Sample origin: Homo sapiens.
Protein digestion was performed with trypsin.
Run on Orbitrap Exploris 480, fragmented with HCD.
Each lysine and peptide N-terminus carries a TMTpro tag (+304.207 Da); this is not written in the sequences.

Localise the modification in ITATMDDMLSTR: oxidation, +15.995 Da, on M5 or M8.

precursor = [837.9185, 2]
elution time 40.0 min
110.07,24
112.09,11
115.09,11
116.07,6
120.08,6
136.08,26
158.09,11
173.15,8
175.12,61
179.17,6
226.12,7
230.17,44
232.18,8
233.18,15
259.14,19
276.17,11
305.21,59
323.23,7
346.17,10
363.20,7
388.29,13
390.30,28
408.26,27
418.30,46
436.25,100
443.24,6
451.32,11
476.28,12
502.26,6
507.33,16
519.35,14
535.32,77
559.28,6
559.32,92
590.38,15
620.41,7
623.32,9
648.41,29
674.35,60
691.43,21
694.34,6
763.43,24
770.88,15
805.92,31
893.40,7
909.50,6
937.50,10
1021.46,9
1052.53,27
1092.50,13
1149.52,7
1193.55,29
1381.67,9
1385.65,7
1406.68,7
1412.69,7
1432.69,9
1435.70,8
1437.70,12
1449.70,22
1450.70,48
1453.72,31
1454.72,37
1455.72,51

Compatible with y_5 at 623.32, b_6 at 937.50 and b_7 at 1052.53: M8. Not compatible: M5. The site is M8, and the peptide is written ITATMDDM[Oxidation]LSTR.

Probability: 0.99
Peak annotations: 559.32 is y_5-CH4SO; 175.12 is y_1; 674.35 is y_6-CH4SO; 305.21 is cleaved tag; 418.30 is b_1; 805.92 is precursor-CH4SO^2+; 1193.55 is y_11-CH4SO; 390.30 is a_1; 1052.53 is b_7; 691.43 is b_4; 259.14 is y_2-NH3; 590.38 is b_3; 519.35 is b_2; 1092.50 is y_10-CH4SO; 476.28 is y_4; 158.09 is y_1-NH3; 276.17 is y_2; 112.09 is R-NH3 immonium; 346.17 is y_3-NH3; 937.50 is b_6; 1381.67 is b_10-H2O; 1021.46 is y_9-CH4SO; 623.32 is y_5; 363.20 is y_3; 909.50 is a_6